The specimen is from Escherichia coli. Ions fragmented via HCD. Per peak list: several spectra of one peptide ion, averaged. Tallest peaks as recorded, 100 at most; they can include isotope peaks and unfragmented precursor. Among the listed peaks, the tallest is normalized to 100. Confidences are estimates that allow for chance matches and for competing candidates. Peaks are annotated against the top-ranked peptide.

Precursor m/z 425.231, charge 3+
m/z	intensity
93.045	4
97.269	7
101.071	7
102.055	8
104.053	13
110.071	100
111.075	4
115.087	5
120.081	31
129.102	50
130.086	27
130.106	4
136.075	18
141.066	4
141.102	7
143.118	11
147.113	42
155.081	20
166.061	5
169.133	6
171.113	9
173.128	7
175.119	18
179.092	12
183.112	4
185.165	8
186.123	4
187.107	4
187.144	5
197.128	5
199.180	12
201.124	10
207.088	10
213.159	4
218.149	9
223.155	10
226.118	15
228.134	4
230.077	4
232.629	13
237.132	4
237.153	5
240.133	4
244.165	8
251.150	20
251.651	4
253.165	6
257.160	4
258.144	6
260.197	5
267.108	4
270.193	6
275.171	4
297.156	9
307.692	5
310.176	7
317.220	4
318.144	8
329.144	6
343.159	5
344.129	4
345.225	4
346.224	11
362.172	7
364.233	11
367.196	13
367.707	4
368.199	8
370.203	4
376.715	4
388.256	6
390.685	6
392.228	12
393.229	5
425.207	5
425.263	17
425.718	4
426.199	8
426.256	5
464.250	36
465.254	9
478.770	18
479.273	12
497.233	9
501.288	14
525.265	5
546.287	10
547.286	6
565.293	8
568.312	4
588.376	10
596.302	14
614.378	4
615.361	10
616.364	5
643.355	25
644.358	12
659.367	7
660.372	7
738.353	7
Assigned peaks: y1+ = 147.11, y2+ = 310.18, y3+ = 367.20, y4+ = 464.25, y4++ = 232.63, y5+ = 565.29, b3+ = 297.16, b5+ = 497.23, b6+ = 596.30, y1-H2O+ = 129.10, y1-NH3+ = 130.09, a2+ = 141.10, a6+ = 568.31, internal-PGY = 318.14, internal-QAE = 329.14, internal-PQAE = 426.20, internal-PQAEV = 525.27, imm. Q = 101.07, imm. E = 102.06, imm. Y = 136.08, y1-H2O+ M+1 = 130.11, y4+ M+1 = 465.25
Interpretation: APQAEVLTPGYK
Assignment confidence: almost certain, 99%
Close rivals: none close
PTMs: none | Share of listed intensity explained: 30% | From protein: UDP-4-amino-4-deoxy-L-arabinose--oxoglutarate aminotransferase (arnB, P77690) | Position in protein: 230-241 | Stretches of unproven order: A1-Q3, A4-E5